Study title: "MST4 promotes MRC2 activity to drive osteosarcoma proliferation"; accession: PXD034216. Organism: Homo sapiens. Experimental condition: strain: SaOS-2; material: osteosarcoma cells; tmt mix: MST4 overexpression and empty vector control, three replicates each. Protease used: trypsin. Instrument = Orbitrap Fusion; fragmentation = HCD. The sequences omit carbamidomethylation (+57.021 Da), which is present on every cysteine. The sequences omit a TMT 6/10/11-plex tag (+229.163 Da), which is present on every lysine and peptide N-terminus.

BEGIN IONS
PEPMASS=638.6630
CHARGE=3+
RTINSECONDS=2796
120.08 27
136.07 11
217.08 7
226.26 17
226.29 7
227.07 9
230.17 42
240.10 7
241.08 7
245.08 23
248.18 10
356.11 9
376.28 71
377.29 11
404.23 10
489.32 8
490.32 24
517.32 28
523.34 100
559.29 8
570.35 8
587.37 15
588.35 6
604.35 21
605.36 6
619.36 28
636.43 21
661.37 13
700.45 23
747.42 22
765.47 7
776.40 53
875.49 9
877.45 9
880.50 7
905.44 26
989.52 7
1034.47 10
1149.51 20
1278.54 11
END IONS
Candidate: SSLSGDEEDELFK, very high, 99%
Modifications: only the fixed ones
Monoisotopic mass: 1912.9671 Da
Error: +0.0 ppm
Bond coverage: 11 of 12
Protein match: FK506-binding protein 15 (FKBP15, Q5T1M5)
Organism: Homo sapiens
Ion assignments:
ion	m/z
imm. F	120.08
internal-DE-CO	217.08
internal-DE-H2O	227.07
whole tag	230.17
internal-DE	245.08
y1	376.28
b2	404.23
a3	489.32
b3	517.32
y2	523.34
b4	604.35
y3	636.43
b5	661.37
y4	765.47
b6	776.40
a7	877.45
y5	880.50
b7	905.44
b9	1149.51
b10	1278.54